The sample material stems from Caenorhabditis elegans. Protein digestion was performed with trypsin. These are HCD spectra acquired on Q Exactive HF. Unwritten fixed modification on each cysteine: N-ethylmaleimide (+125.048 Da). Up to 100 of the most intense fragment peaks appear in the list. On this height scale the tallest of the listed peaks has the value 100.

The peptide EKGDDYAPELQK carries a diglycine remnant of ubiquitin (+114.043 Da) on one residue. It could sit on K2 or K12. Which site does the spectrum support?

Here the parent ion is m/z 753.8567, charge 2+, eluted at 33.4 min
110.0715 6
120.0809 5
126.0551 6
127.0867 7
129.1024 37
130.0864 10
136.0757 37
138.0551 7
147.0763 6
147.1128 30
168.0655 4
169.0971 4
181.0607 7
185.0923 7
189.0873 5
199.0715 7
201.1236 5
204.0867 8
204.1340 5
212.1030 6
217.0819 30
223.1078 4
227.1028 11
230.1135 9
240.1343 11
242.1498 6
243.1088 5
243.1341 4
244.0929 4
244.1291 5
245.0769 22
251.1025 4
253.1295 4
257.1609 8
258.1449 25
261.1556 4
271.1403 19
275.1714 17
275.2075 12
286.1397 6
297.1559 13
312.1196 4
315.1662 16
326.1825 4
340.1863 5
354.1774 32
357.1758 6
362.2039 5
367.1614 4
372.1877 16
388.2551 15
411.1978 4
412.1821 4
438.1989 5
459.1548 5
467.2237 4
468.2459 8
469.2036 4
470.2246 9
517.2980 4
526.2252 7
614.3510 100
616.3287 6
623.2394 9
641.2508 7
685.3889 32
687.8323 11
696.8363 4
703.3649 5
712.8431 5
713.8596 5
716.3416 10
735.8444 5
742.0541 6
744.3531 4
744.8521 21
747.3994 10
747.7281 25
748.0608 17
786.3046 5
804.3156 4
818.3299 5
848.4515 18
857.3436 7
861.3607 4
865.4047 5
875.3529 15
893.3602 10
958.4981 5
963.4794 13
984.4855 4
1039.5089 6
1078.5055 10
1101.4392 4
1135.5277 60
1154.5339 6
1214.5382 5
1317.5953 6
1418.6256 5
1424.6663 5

The answer is K2, corresponding to EK[+114.0429]GDDYAPELQK. When tested against y5 at 614.3510, y6 at 685.3889 and y10 at 1135.5277, the placement at K2 holds and the placement at K12 does not.

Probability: 99%
Labelled peaks: 147.1128 y1, 275.1714 y2, 388.2551 y3, 517.2980 y4, 614.3510 y5, 685.3889 y6, 848.4515 y7, 963.4794 y8, 1078.5055 y9, 1135.5277 y10, 372.1877 b2, 893.3602 b7, 129.1024 y1-H2O, 130.0864 y1-NH3, 257.1609 y2-H2O, 258.1449 y2-NH3, 354.1774 b2-H2O, 411.1978 b3-H2O, 412.1821 b3-NH3, 526.2252 b4-H2O, 641.2508 b5-H2O, 804.3156 b6-H2O, 875.3529 b7-H2O, 1101.4392 b9-H2O, 1214.5382 b10-H2O, 744.8521 precursor-H2O 2+, 169.0971 int. AP, 227.1028 int. PE, 242.1498 int. LQ, 243.1341 int. EL, 340.1863 int. PEL, 468.2459 int. PELQ, 136.0757 immonium Y